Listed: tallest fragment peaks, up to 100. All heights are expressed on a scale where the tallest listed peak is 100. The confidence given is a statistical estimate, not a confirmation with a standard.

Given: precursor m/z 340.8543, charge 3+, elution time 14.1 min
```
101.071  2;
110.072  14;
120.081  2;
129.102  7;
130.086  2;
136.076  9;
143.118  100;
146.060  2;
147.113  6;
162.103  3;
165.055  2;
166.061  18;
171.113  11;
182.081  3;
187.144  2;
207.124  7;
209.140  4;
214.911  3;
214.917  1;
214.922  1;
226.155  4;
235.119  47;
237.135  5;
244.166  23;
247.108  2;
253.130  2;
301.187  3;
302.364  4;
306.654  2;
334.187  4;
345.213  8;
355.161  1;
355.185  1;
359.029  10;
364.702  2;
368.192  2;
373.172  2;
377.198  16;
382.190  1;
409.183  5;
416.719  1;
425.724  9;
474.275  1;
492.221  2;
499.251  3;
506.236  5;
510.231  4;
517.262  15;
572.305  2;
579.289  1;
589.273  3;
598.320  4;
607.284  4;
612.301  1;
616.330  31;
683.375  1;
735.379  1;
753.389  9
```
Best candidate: GIPHVGDTPK 99%
Calculated mass: 1019.5400 Da | Precursor mass error: +1.1 ppm | Intensity explained: 79% | Bonds covered: 7 of 9 | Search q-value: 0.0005 | Order not fixed by the main ion series: G1-I2, G6-D7
Fragment assignments: a2 143.118; int PH 235.119; y6 616.330; y2 244.166; y7++ 377.198; y5 517.262; imm. H 110.072; b2 171.113; y8++ 425.724; y7 753.389; y3 345.213; y1-H2O 129.102; int PH-CO 207.124; y1 147.113; int PHVGD 506.236; int HV 237.135; int HVGD 409.183; int HV-CO 209.140; y2-H2O 226.155; int PHVGDT 607.284; y6-H2O 598.320; int PHV 334.187; y5-H2O 499.251; y7-H2O++ 368.192; y1-NH3 130.086; int VGDT 373.172; y8-H2O++ 416.719; y7-H2O 735.379

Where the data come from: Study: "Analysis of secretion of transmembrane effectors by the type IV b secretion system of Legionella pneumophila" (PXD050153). The sample under study is from Legionella pneumophila. Cleavage enzyme: trypsin. Data were collected with HCD fragmentation on Q Exactive.